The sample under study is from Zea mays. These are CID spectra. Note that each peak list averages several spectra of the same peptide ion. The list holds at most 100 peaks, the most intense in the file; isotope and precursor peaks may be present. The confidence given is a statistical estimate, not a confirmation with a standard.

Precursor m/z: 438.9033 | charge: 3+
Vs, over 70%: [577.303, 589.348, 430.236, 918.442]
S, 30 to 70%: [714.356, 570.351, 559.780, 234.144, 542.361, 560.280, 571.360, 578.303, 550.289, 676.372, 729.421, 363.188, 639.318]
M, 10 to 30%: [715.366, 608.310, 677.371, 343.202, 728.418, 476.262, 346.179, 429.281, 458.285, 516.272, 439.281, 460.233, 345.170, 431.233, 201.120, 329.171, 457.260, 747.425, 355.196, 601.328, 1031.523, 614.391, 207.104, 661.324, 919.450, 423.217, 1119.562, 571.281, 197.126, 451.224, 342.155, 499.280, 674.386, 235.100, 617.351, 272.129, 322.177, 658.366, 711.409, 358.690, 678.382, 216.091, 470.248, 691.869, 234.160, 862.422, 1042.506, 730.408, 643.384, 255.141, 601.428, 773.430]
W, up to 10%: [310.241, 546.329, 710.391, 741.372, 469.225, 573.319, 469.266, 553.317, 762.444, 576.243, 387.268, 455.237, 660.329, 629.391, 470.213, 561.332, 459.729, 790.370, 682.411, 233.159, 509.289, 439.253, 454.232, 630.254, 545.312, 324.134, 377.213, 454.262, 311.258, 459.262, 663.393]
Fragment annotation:
* 343.202 = y3 +PAR
* 430.236 = y4 +S
* 577.303 = y5 +F
* 714.356 = y6 +H
* 918.442 = y8 +GF
* 459.729 = y8 2+
* 1031.523 = y9 +L
* 516.272 = y9 2+
* 559.780 = y10 2+ +S
* 608.310 = y11 2+ +P
* 197.126 = b2 +VP
* 454.262 = b5 +SLG
* 601.328 = b6 +F
* 207.104 = y4-NH3 2+
* 451.224 = y8-NH3 2+
* 342.155 = internal-GFH
* 355.196 = internal-PSLG
* 455.237 = internal-LGFH
* 639.318 = internal-PSLGFH
* 431.233 = y4 iso1
* 560.280 = y10 2+ iso1
* 578.303 = y5 iso1
* 715.366 = y6 iso1
* 919.450 = y8 iso1
Sequence: VPSLGFHFSPAR (confident)
Calculated mass: 1313.6881 Da
Matched intensity: 38%
Bonds covered: 9 of 11